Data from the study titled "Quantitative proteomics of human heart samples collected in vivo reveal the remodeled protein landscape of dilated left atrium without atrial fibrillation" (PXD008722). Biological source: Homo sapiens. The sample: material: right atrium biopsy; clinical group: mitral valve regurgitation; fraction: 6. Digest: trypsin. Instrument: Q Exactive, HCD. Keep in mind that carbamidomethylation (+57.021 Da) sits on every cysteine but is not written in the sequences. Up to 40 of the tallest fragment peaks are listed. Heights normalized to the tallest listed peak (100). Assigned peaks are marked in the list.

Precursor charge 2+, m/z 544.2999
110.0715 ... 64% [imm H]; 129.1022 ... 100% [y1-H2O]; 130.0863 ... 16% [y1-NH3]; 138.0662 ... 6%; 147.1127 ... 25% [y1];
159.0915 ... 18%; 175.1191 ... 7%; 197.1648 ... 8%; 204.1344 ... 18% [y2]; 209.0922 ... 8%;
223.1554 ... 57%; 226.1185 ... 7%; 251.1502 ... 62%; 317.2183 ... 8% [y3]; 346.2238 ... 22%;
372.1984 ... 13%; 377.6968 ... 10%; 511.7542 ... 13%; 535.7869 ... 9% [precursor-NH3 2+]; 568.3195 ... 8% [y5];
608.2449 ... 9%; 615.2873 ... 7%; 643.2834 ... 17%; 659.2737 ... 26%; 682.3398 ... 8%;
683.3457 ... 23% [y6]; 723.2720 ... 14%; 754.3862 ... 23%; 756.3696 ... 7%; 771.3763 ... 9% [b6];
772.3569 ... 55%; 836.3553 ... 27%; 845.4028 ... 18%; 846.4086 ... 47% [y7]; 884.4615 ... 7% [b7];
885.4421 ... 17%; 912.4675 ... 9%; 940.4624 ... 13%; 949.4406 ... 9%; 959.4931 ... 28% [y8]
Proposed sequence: KLYDNHLGK
Probability: 0.99
Modified residues: none
Theoretical neutral mass: 1086.5822 Da
Precursor error: +2.8 ppm
Intensity explained: 43%
Protein match: Myosin-6 (MYH6, P13533)
Order taken from the database: N5-H6